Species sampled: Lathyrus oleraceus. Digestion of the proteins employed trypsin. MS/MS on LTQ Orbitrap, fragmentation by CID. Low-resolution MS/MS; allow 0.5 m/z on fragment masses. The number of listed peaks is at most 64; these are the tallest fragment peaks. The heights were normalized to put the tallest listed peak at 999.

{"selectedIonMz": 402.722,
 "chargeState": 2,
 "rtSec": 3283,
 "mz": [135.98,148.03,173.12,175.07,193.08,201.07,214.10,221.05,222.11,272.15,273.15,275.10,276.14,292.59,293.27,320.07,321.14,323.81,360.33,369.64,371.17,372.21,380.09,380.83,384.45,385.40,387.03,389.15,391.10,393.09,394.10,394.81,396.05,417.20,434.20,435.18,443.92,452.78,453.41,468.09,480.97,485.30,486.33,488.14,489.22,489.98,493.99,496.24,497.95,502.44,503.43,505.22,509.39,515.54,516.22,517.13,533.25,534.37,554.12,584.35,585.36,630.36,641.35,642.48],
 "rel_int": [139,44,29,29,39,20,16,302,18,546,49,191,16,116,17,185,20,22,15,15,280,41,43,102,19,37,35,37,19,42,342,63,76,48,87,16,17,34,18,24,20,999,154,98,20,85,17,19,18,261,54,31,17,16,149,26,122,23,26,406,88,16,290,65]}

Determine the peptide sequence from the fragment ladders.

The precursor m/z of 402.722 at charge 2+ translates to a neutral mass of 803.429 Da.

y series, reading in from the C-terminus, initial value water plus a proton (19.018):
y1 175.07: +156.05 = R
y2 272.15: +97.08 = P
y3 371.17: +99.02 = V
y4 485.30: +114.13 = N
y5 584.35: +99.05 = V
y6 641.35: +57.00 = G
Last y -> MH+ (whole peptide): 163.09 = Y

From a start of one proton (1.007), the b ions read from the N-terminal end:
b2 221.05: +220.04 = maybe G + Y; order not shown
b3 320.07: +99.02 = V
b4 434.20: +114.13 = N
b5 533.25: +99.05 = V
Delta (MH+ - H2O - last b): 253.18 = maybe P + R; order not shown

Match: YGVNVPR, calculated mass 803.429 Da.

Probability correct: 99%
Assignments:
  175.07 y1
  193.08 a2
  221.05 b2
  272.15 y2
  292.59 y5^2
  320.07 b3
  371.17 y3
  372.21 y3+i
  394.10 prec-H2O^2
  417.20 b4-NH3
  434.20 b4
  435.18 b4+i
  485.30 y4
  486.33 y4+i
  505.22 a5
  516.22 b5-NH3
  517.13 b5-NH3+i
  533.25 b5
  534.37 b5+i
  584.35 y5
  585.36 y5+i
  641.35 y6
  642.48 y6+i